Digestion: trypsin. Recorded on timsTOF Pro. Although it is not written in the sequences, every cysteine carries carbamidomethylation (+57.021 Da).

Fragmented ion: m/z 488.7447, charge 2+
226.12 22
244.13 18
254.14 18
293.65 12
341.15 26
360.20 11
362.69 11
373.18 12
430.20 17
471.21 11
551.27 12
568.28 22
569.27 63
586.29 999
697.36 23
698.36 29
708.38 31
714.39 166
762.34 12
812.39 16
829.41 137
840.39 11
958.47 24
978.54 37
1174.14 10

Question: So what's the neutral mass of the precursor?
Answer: 975.475 Da. Working: subtract the proton mass 1.00728 from the m/z, then multiply by 2.

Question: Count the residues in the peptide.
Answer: Residues: 8.

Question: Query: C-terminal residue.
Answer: Arginine, i.e. R.

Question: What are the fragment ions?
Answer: y3 +NAR (360.20), y5 +PE (586.29), y5++ (293.65), y6 +K (714.39), y7 +D (829.41), y5-H2O (568.28), y5-NH3 (569.27), y6-NH3 (697.36), y7-NH3 (812.39), b3-H2O (373.18), int DK (244.13), int PEN (341.15)

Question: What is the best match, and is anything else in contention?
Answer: FDKPENAR
Conf.: firm
Alternatives: none

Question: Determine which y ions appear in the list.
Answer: y3, y5, y6 and y7.